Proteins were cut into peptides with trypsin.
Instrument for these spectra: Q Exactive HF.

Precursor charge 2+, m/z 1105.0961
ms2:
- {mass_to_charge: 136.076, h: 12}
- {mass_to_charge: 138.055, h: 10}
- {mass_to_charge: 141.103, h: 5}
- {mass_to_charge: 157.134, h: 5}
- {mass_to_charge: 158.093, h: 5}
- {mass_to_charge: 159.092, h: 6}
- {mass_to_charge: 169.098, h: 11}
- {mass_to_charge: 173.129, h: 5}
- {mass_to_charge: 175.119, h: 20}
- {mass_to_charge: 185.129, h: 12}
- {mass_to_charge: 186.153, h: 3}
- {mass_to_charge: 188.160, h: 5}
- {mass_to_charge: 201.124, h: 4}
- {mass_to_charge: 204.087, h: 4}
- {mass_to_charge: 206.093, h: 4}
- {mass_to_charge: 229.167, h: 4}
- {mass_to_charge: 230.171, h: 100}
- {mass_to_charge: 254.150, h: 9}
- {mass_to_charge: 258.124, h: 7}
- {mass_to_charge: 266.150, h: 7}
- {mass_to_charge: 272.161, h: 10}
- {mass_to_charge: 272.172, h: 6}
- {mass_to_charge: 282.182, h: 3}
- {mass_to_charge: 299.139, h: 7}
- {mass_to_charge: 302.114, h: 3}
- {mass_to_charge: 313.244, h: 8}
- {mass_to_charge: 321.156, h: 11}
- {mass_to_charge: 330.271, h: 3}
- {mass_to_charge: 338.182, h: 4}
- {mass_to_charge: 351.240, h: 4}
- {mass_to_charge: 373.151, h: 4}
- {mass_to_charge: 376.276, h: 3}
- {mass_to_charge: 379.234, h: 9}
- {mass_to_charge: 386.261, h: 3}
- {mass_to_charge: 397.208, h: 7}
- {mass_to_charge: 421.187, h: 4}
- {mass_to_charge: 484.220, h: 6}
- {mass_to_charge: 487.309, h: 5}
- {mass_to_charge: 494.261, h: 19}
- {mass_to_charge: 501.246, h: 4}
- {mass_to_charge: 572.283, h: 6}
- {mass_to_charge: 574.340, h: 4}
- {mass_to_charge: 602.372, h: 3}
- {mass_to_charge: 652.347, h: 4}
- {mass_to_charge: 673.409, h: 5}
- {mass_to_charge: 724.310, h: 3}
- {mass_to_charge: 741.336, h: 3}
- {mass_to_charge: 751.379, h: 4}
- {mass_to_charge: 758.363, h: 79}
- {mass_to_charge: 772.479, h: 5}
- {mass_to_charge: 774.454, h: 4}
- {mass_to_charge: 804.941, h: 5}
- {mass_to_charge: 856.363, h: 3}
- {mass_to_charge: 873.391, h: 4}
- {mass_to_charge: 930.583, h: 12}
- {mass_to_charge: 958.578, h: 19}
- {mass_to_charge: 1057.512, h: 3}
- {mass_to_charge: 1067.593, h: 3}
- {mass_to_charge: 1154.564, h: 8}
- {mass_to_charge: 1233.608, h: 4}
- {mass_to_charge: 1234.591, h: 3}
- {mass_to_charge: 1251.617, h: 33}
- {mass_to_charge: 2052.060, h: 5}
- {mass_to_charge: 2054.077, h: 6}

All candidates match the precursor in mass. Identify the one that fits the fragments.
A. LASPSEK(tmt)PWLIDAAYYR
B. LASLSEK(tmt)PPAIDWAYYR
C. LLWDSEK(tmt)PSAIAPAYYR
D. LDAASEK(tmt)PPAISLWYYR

Best fit: B
b and y ions with a match: 6 for A, 13 for B, 4 for C and 3 for D.

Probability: 99%
Ions assigned: 136.076 = Y immonium, 141.103 = internal-PA-CO, 157.134 = a2, 158.093 = y1-NH3, 159.092 = W immonium, 169.098 = internal-PA, 173.129 = internal-SL-CO, 175.119 = y1, 185.129 = b2, 201.124 = internal-SL, 230.171 = intact tag, 254.150 = b3-H2O, 258.124 = internal-WA, 266.150 = internal-PPA, 272.161 = b3, 282.182 = internal-PAI, 302.114 = internal-DW, 321.156 = y2-NH3, 338.182 = y2, 373.151 = internal-DWA, 379.234 = internal-PPAI, 397.208 = internal-PAID, 421.187 = internal-WAY, 484.220 = y3-NH3, 487.309 = internal-EK(tmt), 494.261 = internal-PPAID, 501.246 = y3, 572.283 = y4, 574.340 = internal-SEK(tmt), 741.336 = y5-NH3, 758.363 = y5, 804.941 = y11^2+, 856.363 = y6-NH3, 873.391 = y6, 930.583 = a7, 958.578 = b7, 1057.512 = y8, 1154.564 = y9, 1233.608 = y10-H2O, 1234.591 = y10-NH3, 1251.617 = y10